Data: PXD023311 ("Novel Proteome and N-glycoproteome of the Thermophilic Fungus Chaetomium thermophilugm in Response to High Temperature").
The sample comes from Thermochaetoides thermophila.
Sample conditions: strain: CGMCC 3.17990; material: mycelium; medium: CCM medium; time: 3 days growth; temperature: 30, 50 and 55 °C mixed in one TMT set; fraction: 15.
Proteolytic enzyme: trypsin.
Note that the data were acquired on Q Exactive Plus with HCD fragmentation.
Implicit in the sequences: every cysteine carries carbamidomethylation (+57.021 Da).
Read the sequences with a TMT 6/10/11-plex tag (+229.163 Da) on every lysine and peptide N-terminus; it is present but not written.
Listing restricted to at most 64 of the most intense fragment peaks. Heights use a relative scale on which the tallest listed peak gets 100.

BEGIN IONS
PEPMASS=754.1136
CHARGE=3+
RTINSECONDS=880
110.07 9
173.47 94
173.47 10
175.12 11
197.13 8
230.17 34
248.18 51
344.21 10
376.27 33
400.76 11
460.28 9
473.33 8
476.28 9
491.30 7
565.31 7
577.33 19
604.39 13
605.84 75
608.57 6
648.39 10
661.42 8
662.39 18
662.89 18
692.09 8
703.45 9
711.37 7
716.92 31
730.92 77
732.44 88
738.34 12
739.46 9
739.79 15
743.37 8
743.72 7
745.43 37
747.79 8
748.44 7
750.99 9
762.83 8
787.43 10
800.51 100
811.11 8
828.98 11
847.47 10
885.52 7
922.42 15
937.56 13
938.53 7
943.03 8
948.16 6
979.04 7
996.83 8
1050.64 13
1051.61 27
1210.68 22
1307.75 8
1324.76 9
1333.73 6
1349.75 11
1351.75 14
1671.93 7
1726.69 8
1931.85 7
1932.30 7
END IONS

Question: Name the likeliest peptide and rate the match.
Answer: EIEKHDIHPVIDK
Match probability: 0.99

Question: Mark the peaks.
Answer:
110.07: immonium H
230.17: cleaved tag
376.27: y1
400.76: y5++
460.28: y6-H2O++
491.30: y2
604.39: y3
605.84: b6++
662.39: b7++
662.89: b7++ iso1
703.45: y4
730.92: b8++
748.44: prec-NH3+++
800.51: y5
828.98: b10++
885.52: b11++
937.56: y6
943.03: b12++
1050.64: y7
1210.68: b6

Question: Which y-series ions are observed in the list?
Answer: y1, y2, y3, y4, y5, y6 and y7.

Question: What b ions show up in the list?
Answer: b6, b7, b8, b10, b11 and b12.

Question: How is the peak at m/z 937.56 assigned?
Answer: For m/z 937.56, the assignment is y6: the last 6 residues (HPVIDK), charge 1+.